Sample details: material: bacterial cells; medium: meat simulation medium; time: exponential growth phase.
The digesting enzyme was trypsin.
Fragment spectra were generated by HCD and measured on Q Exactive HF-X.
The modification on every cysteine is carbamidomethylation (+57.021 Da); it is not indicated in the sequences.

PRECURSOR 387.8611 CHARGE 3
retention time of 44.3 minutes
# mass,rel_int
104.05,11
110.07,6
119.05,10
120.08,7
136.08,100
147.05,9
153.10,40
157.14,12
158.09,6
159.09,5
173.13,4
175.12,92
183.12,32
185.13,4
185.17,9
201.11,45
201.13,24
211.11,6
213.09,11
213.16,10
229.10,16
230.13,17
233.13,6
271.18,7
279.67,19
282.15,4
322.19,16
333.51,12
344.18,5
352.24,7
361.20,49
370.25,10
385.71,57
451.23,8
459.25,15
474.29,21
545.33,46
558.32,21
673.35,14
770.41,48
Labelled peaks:
y1	175.12
y2	322.19
y3	459.25
y3++	230.13
y4	558.32
y4++	279.67
y5	673.35
y6	770.41
y6++	385.71
y7++	451.23
y8+++	333.51
y1-NH3	158.09
a2	233.13
int PM-CO	201.11
int PD	213.09
int PM	229.10
immonium M	104.05
immonium H	110.07
immonium F	120.08
immonium Y	136.08
First choice: YPMPDVHFR (confident, 99%)
Modified residues: none
Molecular formula: C54H76N14O13S
Monoisotopic mass: 1160.5437 Da
Mass error: +15.3 ppm
Bond coverage: 8 of 8
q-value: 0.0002
Protein: DNA polymerase III PolC-type (polC, A0A1D2JQL0)
Protein positions: 766-774